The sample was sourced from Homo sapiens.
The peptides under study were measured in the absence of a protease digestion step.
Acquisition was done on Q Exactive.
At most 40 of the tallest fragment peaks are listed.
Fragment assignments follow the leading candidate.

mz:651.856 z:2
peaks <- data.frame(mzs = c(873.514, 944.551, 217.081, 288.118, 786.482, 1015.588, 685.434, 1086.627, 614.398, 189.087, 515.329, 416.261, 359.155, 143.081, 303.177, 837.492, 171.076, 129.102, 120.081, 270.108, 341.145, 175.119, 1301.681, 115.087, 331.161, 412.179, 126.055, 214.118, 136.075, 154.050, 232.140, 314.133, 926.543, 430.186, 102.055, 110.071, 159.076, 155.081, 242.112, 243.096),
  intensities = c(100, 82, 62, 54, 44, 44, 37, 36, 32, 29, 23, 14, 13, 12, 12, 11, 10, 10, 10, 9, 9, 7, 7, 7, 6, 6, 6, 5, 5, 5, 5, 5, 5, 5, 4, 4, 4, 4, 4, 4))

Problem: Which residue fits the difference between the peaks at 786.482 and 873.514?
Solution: The gap comes to 87.032. The residue that fits is serine (S), residue mass 87.032.

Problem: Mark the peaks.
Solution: 175.119 [y1]; 232.140 [y2]; 303.177 [y3]; 416.261 [y4]; 515.329 [y5]; 614.398 [y6]; 685.434 [y7]; 786.482 [y8]; 873.514 [y9]; 944.551 [y10]; 1015.588 [y11]; 1086.627 [y12]; 217.081 [b2]; 288.118 [b3]; 359.155 [b4]; 926.543 [y10-H2O]; 270.108 [b3-H2O]; 341.145 [b4-H2O]; 412.179 [b5-H2O]; 189.087 [a2]; 331.161 [a4]; 115.087 [int. AA-CO]; 143.081 [int. AA]; 159.076 [int. AS]; 214.118 [int. AAA]; 102.055 [imm. E]

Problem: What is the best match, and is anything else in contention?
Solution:
1) SEAAASTAVVIAGR (prob. 99%)

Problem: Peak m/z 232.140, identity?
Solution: The identity of the m/z 232.140 peak is y2: the last 2 residues (GR), charge 1+.